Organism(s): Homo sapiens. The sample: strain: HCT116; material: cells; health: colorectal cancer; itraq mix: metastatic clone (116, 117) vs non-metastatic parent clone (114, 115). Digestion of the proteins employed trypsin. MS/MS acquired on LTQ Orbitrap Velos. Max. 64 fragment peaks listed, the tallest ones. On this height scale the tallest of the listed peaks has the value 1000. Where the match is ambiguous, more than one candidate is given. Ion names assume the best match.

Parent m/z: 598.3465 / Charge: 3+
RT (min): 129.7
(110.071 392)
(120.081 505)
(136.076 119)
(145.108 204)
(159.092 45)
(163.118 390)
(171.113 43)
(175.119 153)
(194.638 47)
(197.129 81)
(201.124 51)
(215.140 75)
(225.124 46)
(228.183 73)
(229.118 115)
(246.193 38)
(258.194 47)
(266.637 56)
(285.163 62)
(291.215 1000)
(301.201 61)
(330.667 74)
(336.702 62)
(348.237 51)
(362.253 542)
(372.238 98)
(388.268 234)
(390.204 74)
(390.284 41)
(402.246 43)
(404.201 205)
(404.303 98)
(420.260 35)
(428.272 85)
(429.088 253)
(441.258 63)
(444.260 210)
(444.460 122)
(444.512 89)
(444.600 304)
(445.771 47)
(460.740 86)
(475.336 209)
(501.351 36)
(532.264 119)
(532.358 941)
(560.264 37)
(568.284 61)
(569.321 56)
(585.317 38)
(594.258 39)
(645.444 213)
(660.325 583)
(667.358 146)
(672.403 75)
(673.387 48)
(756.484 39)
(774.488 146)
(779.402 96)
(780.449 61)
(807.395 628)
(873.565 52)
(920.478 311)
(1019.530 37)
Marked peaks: y(1) +K(+144.10) 291.215; y(2) +A 362.253; y(3) +L 475.336; y(4) +G 532.358; y(5) +I 645.444; y(6) +E 774.488; b(2) +(+144.10)-NI 372.238; b(3) +C(+57.02) 532.264; b(4) +Q 660.325; b(5) +F 807.395; b(6) +L 920.478; y(6)-H2O 756.484; y(7)-H2O^2+ 428.272; a(5) 779.402; IG internal 171.113; VE-CO internal 201.124; VE internal 229.118; Imm-F 120.081; cleaved tag 145.108
Plausible peptides: {"(+144.10)-NIC(+57.02)QFLVEIGLAK(+144.10)": 0.99}
Modifications: an iTRAQ 4-plex tag on the N-terminus, carbamidomethylation on C3 and an iTRAQ 4-plex tag on K13
Calculated mass: 1792.0161 Da
Error: +0.9 ppm
Intensity explained: 57%
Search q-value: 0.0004
Residues whose order the peaks leave open: N1-I2